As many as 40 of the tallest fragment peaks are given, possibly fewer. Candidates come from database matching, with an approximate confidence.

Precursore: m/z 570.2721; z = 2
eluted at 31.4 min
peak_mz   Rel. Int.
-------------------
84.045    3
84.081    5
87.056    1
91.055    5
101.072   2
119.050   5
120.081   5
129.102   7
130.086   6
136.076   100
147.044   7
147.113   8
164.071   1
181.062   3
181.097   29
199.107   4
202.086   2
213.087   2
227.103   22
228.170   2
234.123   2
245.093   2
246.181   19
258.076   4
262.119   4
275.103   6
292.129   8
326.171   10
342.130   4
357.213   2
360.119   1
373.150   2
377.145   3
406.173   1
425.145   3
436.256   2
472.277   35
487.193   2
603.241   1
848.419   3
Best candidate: YQNFDPEVK
Estimated confidence: firm, 99%
Monoisotopic mass: 1138.5295 Da
Precursor mass error: +0.1 ppm
Observed mass: 1138.530 Da
Residues whose order the peaks leave open: Y1-Q2, F4-D5, P6-E7
Ions assigned: 84.045 -> imm. E-18 | 84.081 -> imm. K-17 | 87.056 -> imm. N | 101.072 -> imm. Q | 120.081 -> imm. F | 129.102 -> y1-18 | 130.086 -> y1-17 | 136.076 -> imm. Y | 147.113 -> y1 | 199.107 -> internal-PE-28 | 213.087 -> internal-DP | 227.103 -> internal-PE | 228.170 -> y2-18 | 234.123 -> internal-NF-28 | 246.181 -> y2 | 262.119 -> internal-NF | 275.103 -> b2-17 | 292.129 -> b2 | 326.171 -> internal-PEV | 342.130 -> internal-DPE | 357.213 -> y3-18 | 377.145 -> internal-NFD | 406.173 -> b3 | 472.277 -> y4 | 848.419 -> y7

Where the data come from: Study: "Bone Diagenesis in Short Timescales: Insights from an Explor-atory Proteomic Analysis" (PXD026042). The sample material stems from Rattus rattus. Protease used: trypsin. Spectra were acquired on Q Exactive HF.